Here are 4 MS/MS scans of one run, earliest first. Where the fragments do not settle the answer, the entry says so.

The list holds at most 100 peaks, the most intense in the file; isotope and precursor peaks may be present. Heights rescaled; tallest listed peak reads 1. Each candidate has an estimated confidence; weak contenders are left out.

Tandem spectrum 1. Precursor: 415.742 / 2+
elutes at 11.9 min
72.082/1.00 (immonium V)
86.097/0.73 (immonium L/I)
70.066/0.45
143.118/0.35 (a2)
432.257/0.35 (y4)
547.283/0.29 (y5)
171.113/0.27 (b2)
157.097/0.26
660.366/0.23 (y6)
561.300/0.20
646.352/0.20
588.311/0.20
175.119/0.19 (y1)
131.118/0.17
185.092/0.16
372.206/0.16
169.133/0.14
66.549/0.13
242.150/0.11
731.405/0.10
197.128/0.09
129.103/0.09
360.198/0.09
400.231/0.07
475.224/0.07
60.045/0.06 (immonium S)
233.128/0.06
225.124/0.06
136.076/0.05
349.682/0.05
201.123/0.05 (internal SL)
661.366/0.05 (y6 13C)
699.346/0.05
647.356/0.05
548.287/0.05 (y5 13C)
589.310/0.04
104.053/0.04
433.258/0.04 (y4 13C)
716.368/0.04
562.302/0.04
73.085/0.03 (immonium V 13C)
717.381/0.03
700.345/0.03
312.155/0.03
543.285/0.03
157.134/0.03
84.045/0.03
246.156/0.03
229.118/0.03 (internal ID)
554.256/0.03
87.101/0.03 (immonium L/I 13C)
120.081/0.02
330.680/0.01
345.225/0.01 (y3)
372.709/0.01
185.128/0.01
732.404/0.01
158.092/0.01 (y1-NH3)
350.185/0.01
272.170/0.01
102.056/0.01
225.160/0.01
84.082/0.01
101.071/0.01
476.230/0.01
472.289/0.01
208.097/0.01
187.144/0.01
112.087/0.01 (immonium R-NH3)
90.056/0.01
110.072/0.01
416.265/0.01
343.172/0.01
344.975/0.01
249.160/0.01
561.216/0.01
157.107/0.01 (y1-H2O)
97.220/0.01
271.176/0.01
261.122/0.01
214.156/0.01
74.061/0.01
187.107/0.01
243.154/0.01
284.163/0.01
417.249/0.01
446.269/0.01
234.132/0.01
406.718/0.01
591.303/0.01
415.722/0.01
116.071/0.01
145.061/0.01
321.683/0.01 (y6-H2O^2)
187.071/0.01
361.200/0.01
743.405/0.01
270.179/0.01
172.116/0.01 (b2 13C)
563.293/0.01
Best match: AVIDSLGR (confidence 0.55) or LGIEKDR (confidence 0.10)
The evidence is split between these peptides.
Neutral mass: 829.469 Da

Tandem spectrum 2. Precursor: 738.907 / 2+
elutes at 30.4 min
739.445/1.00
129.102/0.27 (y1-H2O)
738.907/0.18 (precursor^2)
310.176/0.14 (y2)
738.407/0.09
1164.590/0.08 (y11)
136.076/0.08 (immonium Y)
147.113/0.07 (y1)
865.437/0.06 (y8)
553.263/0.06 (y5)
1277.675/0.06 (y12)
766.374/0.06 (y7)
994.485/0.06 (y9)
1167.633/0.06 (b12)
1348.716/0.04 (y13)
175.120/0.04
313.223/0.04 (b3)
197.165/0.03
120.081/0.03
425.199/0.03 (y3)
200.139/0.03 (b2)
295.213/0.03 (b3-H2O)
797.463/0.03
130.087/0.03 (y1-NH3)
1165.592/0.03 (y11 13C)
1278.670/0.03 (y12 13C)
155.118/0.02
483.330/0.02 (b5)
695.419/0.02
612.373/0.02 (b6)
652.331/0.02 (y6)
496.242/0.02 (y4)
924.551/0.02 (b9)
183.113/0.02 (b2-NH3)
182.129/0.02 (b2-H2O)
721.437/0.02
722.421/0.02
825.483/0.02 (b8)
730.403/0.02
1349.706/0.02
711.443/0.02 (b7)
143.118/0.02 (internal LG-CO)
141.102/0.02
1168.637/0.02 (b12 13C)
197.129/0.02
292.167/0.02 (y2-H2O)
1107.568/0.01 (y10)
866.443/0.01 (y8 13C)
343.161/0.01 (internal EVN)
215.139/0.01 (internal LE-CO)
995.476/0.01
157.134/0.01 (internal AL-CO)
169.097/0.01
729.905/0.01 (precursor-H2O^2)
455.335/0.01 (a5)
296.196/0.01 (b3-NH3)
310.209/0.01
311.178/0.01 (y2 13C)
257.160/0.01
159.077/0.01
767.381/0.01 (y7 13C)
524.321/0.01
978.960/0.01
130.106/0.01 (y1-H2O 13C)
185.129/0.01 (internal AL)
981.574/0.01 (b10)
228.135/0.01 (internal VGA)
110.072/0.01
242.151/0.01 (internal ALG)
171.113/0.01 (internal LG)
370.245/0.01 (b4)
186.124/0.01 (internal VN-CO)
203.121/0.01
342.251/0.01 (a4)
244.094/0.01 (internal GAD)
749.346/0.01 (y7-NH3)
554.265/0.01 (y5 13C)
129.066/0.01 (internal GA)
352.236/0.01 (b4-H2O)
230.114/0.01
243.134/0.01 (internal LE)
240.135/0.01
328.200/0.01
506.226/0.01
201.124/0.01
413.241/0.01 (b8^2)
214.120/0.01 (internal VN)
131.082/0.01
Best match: KALGLEVNVGADYK (confidence 0.99)
Mods: none | Matched intensity: 56% | Cleavages seen: 13 of 13 | Neutral mass: 1475.799 Da | Order taken from the database: none

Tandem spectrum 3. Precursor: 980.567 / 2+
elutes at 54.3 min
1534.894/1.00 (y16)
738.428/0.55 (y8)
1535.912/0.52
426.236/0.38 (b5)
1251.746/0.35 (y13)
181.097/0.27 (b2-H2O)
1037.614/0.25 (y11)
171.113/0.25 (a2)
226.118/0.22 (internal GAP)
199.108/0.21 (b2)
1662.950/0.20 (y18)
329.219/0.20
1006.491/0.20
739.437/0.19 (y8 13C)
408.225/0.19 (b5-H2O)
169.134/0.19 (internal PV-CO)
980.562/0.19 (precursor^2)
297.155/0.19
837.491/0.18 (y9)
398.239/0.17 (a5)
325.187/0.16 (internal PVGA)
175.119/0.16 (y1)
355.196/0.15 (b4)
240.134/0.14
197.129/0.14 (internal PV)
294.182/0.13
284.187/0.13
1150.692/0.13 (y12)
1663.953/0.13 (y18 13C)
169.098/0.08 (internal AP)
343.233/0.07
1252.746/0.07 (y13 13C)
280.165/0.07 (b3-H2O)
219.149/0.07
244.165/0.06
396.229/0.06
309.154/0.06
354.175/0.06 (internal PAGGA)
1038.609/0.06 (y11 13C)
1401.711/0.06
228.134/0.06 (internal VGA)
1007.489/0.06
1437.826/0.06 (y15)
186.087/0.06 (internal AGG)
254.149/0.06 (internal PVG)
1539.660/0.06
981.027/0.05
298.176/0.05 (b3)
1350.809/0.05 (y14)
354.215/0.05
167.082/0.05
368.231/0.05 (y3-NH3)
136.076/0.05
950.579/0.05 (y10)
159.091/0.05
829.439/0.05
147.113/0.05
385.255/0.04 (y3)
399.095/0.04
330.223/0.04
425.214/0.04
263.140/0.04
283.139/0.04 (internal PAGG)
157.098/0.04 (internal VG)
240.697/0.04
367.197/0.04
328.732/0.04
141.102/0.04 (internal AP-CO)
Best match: TPVGAPSVTLSLVPAGGAPLR (confidence 0.99)
Mods: none | Matched intensity: 71% | Cleavages seen: 14 of 20 | Neutral mass: 1959.119 Da | Order taken from the database: T1-P2, P14-A18, P19-L20

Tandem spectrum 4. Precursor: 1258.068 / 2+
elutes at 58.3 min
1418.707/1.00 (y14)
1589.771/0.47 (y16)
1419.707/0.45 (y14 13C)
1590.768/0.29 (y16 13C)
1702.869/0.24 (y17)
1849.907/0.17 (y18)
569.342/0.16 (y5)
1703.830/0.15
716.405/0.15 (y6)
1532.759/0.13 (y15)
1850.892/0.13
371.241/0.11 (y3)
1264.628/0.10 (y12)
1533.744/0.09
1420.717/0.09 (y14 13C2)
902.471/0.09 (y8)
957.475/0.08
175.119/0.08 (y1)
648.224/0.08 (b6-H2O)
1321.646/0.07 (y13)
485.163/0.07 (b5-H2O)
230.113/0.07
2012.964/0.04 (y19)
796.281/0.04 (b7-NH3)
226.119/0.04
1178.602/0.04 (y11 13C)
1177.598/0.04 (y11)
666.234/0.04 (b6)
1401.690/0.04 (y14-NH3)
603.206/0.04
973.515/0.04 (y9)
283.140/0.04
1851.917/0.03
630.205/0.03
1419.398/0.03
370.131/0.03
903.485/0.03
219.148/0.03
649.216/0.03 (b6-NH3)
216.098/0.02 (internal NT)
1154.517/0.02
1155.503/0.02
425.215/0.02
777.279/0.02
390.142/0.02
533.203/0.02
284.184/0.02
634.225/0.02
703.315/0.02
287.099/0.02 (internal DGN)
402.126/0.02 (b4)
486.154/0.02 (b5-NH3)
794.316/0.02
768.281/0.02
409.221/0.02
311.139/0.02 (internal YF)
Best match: DDGNTYFLGNPGSGFAGEFPTPVR (confidence 0.90)
Mods: none | Matched intensity: 79% | Cleavages seen: 16 of 23 | Neutral mass: 2514.121 Da | Order taken from the database: D1-N4, G14-F15, G17-E18, P20-T21, P22-V23

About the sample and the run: The sample analysed here came from Myxococcus xanthus DK 1622. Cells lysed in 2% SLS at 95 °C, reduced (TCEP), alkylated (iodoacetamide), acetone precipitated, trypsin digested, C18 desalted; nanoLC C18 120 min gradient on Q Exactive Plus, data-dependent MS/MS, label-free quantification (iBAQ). The protein sample was treated with trypsin for digestion.